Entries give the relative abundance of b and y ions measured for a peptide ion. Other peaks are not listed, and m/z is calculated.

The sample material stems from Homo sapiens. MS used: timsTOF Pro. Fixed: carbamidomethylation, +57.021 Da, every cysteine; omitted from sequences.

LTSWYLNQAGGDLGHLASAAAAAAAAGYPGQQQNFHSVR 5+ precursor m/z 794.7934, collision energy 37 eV
361.22/25 y3
380.20/34 y6++
488.25/19 b4
498.28/61 y4
600.80/29 y10++
645.35/37 y5
649.32/100 y11++
651.31/16 b5
730.86/33 y12++
759.37/58 y13++
759.39/39 y6
794.88/44 y14++
830.40/25 y15++
863.93/35 b16++
865.92/37 y16++
878.44/42 b7
887.45/20 y7
899.45/40 b17++
901.44/56 y17++
978.48/42 b19++
1014.00/36 b20++
1015.51/44 y8
1043.51/27 y21++
1049.52/22 b21++
1085.04/22 b22++
1134.56/19 b10
1143.57/14 y9
1200.59/49 y10
1297.64/17 y11

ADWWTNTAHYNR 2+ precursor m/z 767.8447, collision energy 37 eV
289.16/28 y2
373.15/37 b3
452.23/79 y3
559.23/39 b4
589.28/100 y4
660.28/27 b5
660.32/51 y5
761.37/55 y6
774.32/61 b6
875.41/46 y7
946.41/11 b8
976.46/57 y8
1083.46/21 b9
1162.54/22 y9

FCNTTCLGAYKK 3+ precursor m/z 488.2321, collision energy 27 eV
308.11/100 b2
509.31/43 y4
523.20/25 b4
566.33/60 y5
578.29/72 y10++
658.31/41 y11++
679.41/33 y6
784.28/22 b6
839.44/59 y7
940.49/21 y8

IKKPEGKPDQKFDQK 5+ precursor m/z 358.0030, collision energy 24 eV
390.20/65 y3
503.25/100 y8++
537.27/57 y4
665.36/38 y5
793.42/55 y6
1005.50/35 y8

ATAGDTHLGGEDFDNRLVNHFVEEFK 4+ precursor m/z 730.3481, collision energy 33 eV
294.18/69 y2
301.15/56 b4
326.17/100 y5++
416.18/60 b5
423.22/54 y3
468.23/72 y7++
505.73/62 b11++
552.27/26 y4
631.33/55 y10++
651.33/79 y5
654.28/39 b7
766.40/96 y12++
767.37/57 b8
798.40/82 y6
823.92/87 y13++
824.39/18 b9
829.36/32 b16++
881.41/14 b10
935.44/60 b18++
935.46/8 y7
954.97/54 y15++
992.46/63 b19++
1010.45/50 b11
1049.51/46 y8
1076.51/72 y18++
1133.05/51 y19++

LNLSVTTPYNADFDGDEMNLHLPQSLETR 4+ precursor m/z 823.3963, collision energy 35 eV
228.13/78 b2
276.17/49 y2
341.22/83 b3
415.72/84 y7++
428.25/29 b4
527.32/44 b5
540.79/35 y9++
605.33/45 y5
628.37/32 b6
719.88/78 y12++
729.41/54 b7
733.38/49 y6
784.40/27 y13++
830.44/100 y7
870.42/60 y15++
927.94/56 y16++
943.52/48 y8
1001.47/80 y17++
1058.98/61 y18++
1080.58/31 y9
1094.50/44 y19++
1151.52/29 y20++
1174.61/33 b11
1233.06/64 y21++
1281.58/45 y22++

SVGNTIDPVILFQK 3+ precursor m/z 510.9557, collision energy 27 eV
374.24/60 y6++
422.24/75 y3
422.77/100 y7++
535.32/62 y4
572.30/38 b6
648.41/73 y5
687.33/73 b7
747.48/37 y6
844.53/48 y7
959.56/59 y8
1072.64/9 y9